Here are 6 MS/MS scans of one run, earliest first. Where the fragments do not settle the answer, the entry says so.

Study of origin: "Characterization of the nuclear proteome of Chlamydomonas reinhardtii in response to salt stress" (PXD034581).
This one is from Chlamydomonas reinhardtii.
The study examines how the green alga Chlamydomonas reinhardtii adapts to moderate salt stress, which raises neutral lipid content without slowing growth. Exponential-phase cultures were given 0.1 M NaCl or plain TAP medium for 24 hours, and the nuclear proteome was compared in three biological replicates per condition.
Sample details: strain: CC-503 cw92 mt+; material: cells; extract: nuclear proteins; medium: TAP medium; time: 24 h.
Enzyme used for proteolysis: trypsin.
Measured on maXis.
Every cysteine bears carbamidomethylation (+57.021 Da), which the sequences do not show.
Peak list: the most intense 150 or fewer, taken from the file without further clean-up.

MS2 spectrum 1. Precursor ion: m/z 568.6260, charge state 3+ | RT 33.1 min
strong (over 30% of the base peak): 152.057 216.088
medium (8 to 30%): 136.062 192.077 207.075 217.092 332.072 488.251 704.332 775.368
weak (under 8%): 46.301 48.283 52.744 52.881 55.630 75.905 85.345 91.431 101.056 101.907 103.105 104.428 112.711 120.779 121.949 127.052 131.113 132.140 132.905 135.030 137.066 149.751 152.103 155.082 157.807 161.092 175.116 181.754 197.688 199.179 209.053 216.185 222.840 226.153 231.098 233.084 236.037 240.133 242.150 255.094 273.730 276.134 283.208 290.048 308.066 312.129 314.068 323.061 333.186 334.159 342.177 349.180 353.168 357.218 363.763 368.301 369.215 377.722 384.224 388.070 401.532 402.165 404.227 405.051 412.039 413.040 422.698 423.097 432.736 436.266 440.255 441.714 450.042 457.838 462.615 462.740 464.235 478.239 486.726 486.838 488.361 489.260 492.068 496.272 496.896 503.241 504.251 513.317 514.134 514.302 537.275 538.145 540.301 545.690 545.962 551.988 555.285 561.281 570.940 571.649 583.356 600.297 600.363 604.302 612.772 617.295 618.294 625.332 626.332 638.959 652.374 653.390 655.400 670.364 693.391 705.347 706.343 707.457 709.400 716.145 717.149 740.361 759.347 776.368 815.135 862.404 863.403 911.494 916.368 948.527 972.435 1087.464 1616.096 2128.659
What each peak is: 704.332 (y6), 775.368 (y7), 488.251 (y4), 617.295 (y5), 618.294 (y5 13C), 776.368 (y7 13C), 175.116 (y1), 583.356 (b7), 600.297 (b14-NH3^2), 911.494 (b11-H2O), 862.404 (y8), 422.698 (y8-H2O^2)
First choice: AKAGLAAASTSASEANQR [70%]

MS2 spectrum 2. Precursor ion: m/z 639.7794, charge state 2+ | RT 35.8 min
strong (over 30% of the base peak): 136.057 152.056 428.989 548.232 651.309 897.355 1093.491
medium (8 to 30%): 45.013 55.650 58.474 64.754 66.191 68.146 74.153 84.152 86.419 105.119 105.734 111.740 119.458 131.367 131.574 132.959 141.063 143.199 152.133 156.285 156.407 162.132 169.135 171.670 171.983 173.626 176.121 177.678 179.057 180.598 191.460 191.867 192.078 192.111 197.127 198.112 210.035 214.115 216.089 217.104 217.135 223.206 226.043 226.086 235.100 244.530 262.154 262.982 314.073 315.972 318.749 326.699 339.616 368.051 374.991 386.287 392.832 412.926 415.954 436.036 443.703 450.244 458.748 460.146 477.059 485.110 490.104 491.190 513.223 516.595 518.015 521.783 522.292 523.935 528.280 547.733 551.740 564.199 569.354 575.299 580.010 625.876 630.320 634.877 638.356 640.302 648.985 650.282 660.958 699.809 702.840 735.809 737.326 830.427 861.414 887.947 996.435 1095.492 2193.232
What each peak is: 1093.491 (y9), 897.355 (y7), 996.435 (y8), 737.326 (y6), 650.282 (y5)
First choice: GQPVCSSCLDR [90%]

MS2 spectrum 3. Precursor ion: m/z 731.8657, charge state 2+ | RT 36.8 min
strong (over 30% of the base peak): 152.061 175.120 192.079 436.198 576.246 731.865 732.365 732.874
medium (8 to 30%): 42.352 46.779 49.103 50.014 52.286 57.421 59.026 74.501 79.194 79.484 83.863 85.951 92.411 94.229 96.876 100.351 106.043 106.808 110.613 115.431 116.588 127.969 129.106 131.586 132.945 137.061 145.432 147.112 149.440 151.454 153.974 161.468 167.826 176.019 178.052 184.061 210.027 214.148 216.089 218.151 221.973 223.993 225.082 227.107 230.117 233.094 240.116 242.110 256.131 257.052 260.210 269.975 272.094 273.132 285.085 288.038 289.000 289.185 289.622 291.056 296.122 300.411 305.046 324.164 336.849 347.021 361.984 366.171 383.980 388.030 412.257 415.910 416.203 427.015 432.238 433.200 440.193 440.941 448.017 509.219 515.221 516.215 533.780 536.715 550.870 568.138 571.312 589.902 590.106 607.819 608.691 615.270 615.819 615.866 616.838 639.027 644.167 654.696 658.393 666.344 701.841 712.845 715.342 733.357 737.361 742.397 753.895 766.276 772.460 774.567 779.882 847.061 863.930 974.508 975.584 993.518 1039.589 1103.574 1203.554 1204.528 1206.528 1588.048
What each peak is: -
First choice: none found

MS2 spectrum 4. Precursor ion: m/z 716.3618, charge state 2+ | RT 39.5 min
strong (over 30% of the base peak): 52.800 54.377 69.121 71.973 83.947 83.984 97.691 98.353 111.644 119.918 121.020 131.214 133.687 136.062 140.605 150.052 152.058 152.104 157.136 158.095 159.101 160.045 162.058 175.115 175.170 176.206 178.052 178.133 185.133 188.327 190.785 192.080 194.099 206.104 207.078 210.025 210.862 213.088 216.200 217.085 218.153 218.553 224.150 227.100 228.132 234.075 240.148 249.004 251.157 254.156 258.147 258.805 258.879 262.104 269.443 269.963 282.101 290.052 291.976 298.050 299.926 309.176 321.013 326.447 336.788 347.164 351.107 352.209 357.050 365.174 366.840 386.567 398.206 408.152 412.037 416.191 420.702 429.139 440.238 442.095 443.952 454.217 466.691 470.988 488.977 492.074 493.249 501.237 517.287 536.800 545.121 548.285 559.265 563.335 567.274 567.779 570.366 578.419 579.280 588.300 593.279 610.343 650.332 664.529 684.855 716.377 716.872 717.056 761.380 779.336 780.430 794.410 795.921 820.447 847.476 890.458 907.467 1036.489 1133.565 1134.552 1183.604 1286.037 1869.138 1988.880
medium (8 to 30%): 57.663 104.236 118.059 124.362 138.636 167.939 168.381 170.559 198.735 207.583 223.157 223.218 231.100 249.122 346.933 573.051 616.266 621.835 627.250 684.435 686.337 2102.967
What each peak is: 567.274 (y9^2), 157.136 (a2), 650.332 (y5), 907.467 (y7), 1133.565 (y9), 1036.489 (y8), 567.779 (y9^2 13C), 579.280 (y4), 175.115 (y1), 158.095 (y1-NH3), 761.380 (y6-NH3)
First choice: ALNPEEKAQFER [65%]

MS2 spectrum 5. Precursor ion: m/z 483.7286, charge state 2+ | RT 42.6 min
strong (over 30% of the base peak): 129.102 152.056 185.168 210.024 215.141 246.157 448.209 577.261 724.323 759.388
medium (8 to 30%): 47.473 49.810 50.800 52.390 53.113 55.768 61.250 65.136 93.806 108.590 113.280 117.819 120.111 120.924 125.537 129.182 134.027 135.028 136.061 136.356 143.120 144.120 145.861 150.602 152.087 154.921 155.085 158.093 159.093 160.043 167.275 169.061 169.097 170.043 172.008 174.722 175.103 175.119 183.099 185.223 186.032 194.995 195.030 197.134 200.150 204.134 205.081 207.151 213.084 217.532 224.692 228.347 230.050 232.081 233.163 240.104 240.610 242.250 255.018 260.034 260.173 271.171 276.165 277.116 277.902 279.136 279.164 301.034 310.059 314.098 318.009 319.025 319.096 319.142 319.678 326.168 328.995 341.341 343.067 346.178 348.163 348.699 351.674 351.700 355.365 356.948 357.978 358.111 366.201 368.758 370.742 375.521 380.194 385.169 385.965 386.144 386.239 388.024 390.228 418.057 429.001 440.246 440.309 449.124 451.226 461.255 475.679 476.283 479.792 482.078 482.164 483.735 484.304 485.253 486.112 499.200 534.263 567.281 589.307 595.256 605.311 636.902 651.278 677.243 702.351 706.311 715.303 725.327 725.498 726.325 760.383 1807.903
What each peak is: 246.157 (y2), 577.261 (y5), 724.323 (y6), 448.209 (y4), 215.141 (a2), 725.327 (y6 13C), 175.119 (y1), 158.093 (y1-NH3), 706.311 (y6-H2O)
First choice: ELFESDAR [80%]

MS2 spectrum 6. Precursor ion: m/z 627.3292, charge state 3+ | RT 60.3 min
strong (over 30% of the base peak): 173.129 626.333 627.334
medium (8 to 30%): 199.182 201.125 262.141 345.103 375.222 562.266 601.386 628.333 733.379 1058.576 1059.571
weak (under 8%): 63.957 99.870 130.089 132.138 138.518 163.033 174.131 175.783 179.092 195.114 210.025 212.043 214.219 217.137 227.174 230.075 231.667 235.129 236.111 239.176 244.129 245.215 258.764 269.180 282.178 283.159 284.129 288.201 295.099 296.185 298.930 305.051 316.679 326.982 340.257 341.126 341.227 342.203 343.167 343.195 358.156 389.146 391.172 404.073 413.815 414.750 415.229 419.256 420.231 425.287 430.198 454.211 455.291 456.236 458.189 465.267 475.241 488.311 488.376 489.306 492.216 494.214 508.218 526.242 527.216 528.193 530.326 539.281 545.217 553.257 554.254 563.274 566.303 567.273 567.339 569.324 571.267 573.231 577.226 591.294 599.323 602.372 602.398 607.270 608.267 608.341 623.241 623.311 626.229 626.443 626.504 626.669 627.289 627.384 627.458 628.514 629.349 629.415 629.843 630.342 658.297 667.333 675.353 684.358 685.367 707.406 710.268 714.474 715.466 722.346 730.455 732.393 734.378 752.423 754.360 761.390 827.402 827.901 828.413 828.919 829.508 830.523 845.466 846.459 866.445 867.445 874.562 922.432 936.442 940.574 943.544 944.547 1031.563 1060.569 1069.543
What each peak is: 199.182 (a2), 562.266 (y4), 732.393 (y6), 227.174 (b2), 827.402 (y15^2), 675.353 (y5), 845.466 (y7), 563.274 (y4 13C), 827.901 (y15^2 13C), 1031.563 (y9), 475.241 (y3), 936.442 (b9)
First choice: LLPGSHEDSVLGLSWNR [60%]